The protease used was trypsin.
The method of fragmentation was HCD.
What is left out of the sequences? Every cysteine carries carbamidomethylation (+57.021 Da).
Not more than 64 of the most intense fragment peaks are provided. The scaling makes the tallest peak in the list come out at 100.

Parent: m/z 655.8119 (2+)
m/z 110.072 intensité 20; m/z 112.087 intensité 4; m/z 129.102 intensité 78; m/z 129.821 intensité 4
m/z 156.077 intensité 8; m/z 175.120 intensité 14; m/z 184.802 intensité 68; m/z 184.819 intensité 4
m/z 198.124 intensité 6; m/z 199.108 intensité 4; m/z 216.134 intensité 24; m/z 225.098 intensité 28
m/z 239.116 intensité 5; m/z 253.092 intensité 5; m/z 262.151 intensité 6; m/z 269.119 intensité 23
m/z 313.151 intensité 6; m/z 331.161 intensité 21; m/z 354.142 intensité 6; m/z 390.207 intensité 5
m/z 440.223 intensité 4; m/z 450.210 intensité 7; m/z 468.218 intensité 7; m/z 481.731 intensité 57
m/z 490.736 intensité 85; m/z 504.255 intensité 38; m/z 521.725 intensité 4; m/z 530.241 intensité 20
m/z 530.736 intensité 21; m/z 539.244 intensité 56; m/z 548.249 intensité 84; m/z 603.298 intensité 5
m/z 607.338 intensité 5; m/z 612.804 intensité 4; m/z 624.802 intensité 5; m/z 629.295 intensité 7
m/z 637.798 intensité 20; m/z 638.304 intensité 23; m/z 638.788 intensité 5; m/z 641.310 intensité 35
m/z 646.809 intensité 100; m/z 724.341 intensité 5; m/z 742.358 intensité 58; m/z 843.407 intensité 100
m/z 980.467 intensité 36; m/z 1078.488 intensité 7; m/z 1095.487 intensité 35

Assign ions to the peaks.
[(175.120, "y1"), (262.151, "y2"), (390.207, "y3"), (504.255, "y4"), (641.310, "y5"), (742.358, "y6"), (843.407, "y7"), (980.467, "y8"), (490.736, "y8^2"), (1095.487, "y9"), (548.249, "y9^2"), (216.134, "b2"), (331.161, "b3"), (468.218, "b4"), (724.341, "y6-H2O"), (481.731, "y8-H2O^2"), (539.244, "y9-H2O^2"), (603.298, "y10-H2O^2"), (198.124, "b2-H2O"), (199.108, "b2-NH3"), (313.151, "b3-H2O"), (450.210, "b4-H2O"), (440.223, "a4"), (646.809, "precursor-H2O^2"), (225.098, "int. N[+0.9840]H-CO"), (239.116, "int. HT"), (253.092, "int. N[+0.9840]H"), (354.142, "int. N[+0.9840]HT"), (110.072, "imm H"), (112.087, "imm R-NH3")]

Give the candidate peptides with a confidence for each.
SKN[+0.9840]HTTHNQSR
Estimated probability: 99%
Alternatives: none

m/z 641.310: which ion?
The m/z 641.310 peak is y5, meaning the last 5 residues (HNQSR), charge 1+.

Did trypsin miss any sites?
The count is 1, after K2.